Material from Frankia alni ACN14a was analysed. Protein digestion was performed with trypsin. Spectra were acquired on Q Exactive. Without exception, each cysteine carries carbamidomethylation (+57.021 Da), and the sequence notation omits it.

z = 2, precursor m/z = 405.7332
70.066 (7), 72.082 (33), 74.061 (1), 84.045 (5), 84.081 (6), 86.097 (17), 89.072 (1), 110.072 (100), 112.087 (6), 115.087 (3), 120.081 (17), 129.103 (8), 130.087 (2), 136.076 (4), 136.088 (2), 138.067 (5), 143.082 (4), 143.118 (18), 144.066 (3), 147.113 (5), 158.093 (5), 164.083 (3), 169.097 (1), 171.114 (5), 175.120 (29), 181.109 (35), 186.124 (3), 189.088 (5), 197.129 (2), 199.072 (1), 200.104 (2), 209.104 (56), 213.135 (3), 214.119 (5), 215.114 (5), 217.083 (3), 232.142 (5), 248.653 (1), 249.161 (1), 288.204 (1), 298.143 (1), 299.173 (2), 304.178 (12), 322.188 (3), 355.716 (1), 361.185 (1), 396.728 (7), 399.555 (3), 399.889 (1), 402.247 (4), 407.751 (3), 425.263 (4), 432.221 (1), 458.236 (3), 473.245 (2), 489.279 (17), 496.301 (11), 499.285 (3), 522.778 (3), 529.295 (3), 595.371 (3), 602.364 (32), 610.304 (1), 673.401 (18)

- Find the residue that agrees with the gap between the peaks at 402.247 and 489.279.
  That is a gap of 87.032, so it matches serine (S) (residue mass 87.032).

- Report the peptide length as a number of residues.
  Residue count: 8.

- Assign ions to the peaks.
  175.12: y_1 +R
232.14: y_2 +G
402.25: y_4 +GI
489.28: y_5 +S
602.36: y_6 +L
673.40: y_7 +A
209.10: b_2 +HA
322.19: b_3 +L
158.09: y_1-NH3
215.11: y_2-NH3
304.18: b_3-H2O
181.11: a_2
396.73: p-H2O(2+)
143.12: internal GI-CO
171.11: internal GI
86.10: immonium L/I
110.07: immonium H
112.09: immonium R-NH3

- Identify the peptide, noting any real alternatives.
    HALSGIGR | 99%

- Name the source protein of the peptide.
  Transcriptional regulator (FRAAL2174, Q0RNR3), residues 1281 to 1288.

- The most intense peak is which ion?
  The signal at m/z 110.072 corresponds to immonium H, namely the immonium ion of histidine.

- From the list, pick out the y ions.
  y1, y2, y4, y5, y6 and y7.

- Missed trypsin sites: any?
  No, none.